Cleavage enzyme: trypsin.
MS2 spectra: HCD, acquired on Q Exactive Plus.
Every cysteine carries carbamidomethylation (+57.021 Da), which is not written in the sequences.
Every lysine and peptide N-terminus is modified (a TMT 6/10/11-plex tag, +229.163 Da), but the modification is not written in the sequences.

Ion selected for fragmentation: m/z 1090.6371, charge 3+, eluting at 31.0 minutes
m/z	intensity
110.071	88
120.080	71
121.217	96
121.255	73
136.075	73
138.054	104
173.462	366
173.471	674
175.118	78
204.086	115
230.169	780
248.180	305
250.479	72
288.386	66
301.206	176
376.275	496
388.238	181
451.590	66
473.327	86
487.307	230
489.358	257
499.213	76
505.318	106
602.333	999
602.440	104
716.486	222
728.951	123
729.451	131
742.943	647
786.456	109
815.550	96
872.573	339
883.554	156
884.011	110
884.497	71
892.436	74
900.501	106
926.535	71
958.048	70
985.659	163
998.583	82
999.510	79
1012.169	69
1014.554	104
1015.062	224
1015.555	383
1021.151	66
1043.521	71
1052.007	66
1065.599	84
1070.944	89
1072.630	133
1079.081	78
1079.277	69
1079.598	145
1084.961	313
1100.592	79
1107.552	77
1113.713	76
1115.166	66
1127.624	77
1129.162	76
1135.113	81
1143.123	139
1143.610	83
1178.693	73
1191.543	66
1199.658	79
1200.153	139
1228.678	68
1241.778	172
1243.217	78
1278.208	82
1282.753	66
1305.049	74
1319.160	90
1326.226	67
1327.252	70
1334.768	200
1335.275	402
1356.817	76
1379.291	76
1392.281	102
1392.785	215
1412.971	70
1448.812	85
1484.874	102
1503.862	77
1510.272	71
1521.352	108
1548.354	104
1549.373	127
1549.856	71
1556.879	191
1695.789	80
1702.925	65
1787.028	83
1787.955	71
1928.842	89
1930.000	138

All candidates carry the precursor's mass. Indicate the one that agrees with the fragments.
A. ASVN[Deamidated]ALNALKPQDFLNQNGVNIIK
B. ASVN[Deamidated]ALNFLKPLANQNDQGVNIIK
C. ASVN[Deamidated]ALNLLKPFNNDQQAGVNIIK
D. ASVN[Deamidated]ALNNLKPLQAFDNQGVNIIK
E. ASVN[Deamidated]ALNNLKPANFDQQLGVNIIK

Answer: E, ASVN[Deamidated]ALNNLKPANFDQQLGVNIIK. How many b and y ions does each candidate match? 15 for A, 15 for B, 17 for C, 19 for D and 28 for E.

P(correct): 0.90
Labelled peaks:
- 120.080: imm F
- 230.169: cleaved tag
- 301.206: b1
- 376.275: y1
- 388.238: b2
- 487.307: b3
- 489.358: y2
- 602.333: b4
- 602.440: y3
- 716.486: y4
- 742.943: b10++
- 786.456: b6
- 815.550: y5
- 872.573: y6
- 884.011: b13++
- 884.497: y14-H2O++
- 900.501: b7
- 985.659: y7
- 1014.554: b8
- 1015.062: b15++
- 1015.555: b15++ iso1
- 1079.081: b16++
- 1084.961: precursor-NH3+++
- 1113.713: y8
- 1127.624: b9
- 1143.123: b17++
- 1199.658: b18++
- 1200.153: b18++ iso1
- 1241.778: y9
- 1326.226: b21-NH3++
- 1334.768: y20++
- 1335.275: y20++ iso1
- 1356.817: y10
- 1392.281: y21++
- 1392.785: y21++ iso1
- 1484.874: b10
- 1503.862: y11